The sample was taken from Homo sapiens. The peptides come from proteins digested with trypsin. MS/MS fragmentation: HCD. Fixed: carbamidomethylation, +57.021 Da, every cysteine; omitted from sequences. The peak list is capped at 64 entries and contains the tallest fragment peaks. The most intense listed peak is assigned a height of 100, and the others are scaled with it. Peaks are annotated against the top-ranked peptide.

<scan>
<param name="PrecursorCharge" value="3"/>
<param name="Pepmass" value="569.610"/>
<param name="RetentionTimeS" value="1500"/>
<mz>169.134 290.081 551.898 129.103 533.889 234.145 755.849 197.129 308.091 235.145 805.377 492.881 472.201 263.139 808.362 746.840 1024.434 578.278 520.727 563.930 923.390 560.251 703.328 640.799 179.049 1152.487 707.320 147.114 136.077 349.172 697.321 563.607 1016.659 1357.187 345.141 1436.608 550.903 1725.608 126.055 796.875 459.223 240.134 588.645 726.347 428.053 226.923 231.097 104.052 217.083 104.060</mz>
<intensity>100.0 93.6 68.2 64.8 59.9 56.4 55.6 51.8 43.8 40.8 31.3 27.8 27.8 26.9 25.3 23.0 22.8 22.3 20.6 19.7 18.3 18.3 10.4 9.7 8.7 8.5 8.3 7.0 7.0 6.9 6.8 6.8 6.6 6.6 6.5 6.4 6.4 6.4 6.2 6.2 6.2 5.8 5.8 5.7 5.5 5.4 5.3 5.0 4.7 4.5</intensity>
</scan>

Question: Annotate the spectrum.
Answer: 147.114 -> y1; 234.145 -> y2; 349.172 -> y3; 578.278 -> y5; 707.320 -> y6; 808.362 -> y7; 923.390 -> y8; 1024.434 -> y9; 1152.487 -> y10; 640.799 -> y11 2+; 755.849 -> y13 2+; 805.377 -> y14 2+; 197.129 -> b2; 129.103 -> y1-H2O; 459.223 -> y4-H2O; 746.840 -> y13-H2O 2+; 796.875 -> y14-NH3 2+; 169.134 -> a2; 563.607 -> precursor-H2O 3+; 563.930 -> precursor-NH3 3+; 217.083 -> int(TD); 231.097 -> int(TE); 345.141 -> int(QTD)

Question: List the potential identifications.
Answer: PVTEKQTDTETQDSK, probability 99%